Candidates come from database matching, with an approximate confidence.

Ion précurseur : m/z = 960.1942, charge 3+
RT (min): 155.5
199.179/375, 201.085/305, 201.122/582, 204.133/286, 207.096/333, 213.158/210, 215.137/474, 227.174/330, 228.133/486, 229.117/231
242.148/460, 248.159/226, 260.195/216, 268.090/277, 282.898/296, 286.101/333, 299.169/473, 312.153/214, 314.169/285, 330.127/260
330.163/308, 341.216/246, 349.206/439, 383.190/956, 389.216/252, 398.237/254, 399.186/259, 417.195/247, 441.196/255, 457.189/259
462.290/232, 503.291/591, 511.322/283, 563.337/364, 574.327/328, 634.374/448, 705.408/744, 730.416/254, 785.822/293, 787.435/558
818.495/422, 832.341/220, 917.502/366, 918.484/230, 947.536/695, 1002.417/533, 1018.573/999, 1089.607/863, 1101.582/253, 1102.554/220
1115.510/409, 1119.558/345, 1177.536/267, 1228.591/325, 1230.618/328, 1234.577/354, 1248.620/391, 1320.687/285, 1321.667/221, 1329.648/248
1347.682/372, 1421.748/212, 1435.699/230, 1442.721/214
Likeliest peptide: VIQGLYSGVTTVELDTLAAEIAATLTTK (very strong, 99%)
PTMs: none | Elemental formula: C128H216N30O44 | Calculated monoisotopic mass: 2877.5587 Da | Species: Sparus aurata | Measured neutral mass: 2877.561 Da
Annotation:
  213.16 b2
  248.16 y2
  299.17 int IQG
  312.15 int TVE-H2O
  314.17 int AEI
  330.16 int TVE
  341.22 b3
  349.21 y3
  398.24 b4
  462.29 y4
  511.32 b5
  563.34 y5
  634.37 y6
  705.41 y7
  818.50 y8
  917.50 b9
  947.54 y9
  1018.57 y10
  1089.61 y11
  1101.58 b11-H2O

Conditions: Organism(s): Sparus aurata. Gilthead seabream were exposed to mild and more intense levels of different stressors (overcrowding, repeated net-handling, hypoxia) in triplicate tanks, with four fish per tank sampled. Skin mucus proteomes were profiled by shotgun proteomics to find minimally invasive stress biomarkers and stress-related pathway changes. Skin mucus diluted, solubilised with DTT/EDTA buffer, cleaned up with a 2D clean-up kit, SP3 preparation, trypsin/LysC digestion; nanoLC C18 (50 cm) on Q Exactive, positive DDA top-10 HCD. Sample details: material: skin mucus; treatment: hypoxia. The enzyme used for digestion was trypsin. Mass spectrometer: Q Exactive.